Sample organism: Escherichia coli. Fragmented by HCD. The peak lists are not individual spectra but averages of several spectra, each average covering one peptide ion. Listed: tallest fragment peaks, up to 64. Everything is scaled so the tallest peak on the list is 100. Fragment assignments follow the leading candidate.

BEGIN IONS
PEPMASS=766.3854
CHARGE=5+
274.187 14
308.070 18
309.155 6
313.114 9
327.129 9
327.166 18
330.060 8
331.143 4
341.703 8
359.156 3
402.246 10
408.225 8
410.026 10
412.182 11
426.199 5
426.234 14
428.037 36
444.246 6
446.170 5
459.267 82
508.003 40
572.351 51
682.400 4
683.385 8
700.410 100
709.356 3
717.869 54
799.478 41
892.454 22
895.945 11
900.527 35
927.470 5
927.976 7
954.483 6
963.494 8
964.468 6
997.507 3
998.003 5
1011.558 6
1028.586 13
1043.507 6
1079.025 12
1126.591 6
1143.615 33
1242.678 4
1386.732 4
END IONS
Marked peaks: y2 (274.187) | y3 (402.246) | y4 (459.267) | y5 (572.351) | y6 (700.410) | y7 (799.478) | y8 (900.527) | y9 (1028.586) | y10 (1143.615) | y11 (1242.678) | y13 (1386.732) | b5 (444.246) | b18++ (892.454) | b19++ (927.976) | b20++ (963.494) | b21++ (1043.507) | b22++ (1079.025) | y6-NH3 (683.385) | y9-NH3 (1011.558) | y10-NH3 (1126.591) | b4-H2O (327.166) | b5-H2O (426.234) | b20-H2O++ (954.483) | C(cam)AV internal (331.143) | GSVD internal (359.156) | C(cam)AVD internal (446.170)
Proposed peptide: AATTVN(deam)GGTVHFKGEVVNAAC(cam)AVDAGSVDQTVQLGQVR
Assignment confidence: 70%
Competing matches: AATTVNGGTVHFKGEVVN(deam)AAC(cam)AVDAGSVDQTVQLGQVR 15%
The peaks do not settle the modification site.
Protein: Type-1 fimbrial protein, A chain (fimA, P04128)